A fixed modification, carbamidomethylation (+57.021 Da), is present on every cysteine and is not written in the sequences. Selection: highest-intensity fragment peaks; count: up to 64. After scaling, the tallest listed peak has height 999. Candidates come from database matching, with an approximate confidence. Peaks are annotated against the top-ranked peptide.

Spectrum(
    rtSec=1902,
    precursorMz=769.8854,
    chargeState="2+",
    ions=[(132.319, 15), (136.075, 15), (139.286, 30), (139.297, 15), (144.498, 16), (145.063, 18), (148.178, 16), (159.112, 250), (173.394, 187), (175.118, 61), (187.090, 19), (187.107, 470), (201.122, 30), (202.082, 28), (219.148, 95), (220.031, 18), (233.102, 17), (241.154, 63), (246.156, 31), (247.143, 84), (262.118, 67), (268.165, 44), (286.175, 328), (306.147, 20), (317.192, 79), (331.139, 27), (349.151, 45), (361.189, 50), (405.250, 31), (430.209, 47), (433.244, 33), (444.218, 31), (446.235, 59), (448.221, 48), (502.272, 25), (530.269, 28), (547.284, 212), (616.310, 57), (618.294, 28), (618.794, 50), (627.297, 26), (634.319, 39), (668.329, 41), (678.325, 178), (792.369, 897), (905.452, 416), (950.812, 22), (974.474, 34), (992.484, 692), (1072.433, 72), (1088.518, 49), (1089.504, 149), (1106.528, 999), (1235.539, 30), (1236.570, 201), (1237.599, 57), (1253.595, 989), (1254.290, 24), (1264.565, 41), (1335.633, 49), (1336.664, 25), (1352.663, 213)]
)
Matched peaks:
- y1, 175.12
- y2, 246.16
- y3, 317.19
- y4, 446.24
- y6, 678.33
- y7, 792.37
- y8, 905.45
- y10, 1106.53
- y11, 1253.60
- y11 2+, 627.30
- y12, 1352.66
- b2, 187.11
- b3, 286.18
- b4, 433.24
- b5, 547.28
- b6, 634.32
- b9, 992.48
- y8-H2O 2+, 444.22
- y10-H2O, 1088.52
- y10-NH3, 1089.50
- y11-NH3, 1236.57
- y11-H2O 2+, 618.29
- y11-NH3 2+, 618.79
- y12-NH3, 1335.63
- y12-NH3 2+, 668.33
- b3-H2O, 268.17
- b5-NH3, 530.27
- b6-H2O, 616.31
- b9-H2O, 974.47
- a2, 159.11
- a4, 405.25
- int. SI, 201.12
- int. NS, 202.08
- int. VF-CO, 219.15
- int. VF, 247.14
- int. FN, 262.12
- int. FNS-H2O, 331.14
- int. FNS, 349.15
- int. VFN, 361.19
- int. VFNS, 448.22
Proposed sequence: SVVFNSINMTQ[Deamidated]AAR
Certainty: 0.99
PTMs: deamidation on Q11
Formula: C65H107N19O22S
Theoretical neutral mass: 1537.7559 Da
Share of listed intensity explained: 90%
Bonds covered: 12 of 13
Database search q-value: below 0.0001
Taxon: Ferrimicrobium acidiphilum

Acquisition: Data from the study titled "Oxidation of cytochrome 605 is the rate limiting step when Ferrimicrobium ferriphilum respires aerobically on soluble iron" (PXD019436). Source organism: Ferrimicrobium acidiphilum DSM 19497. Recorded for this sample: run type: fraction series; strain: DSM 19497; material: cells; fraction: basic reverse phase fraction 10. Enzyme: trypsin. Tandem mass spectra were obtained on Orbitrap Fusion by means of HCD fragmentation.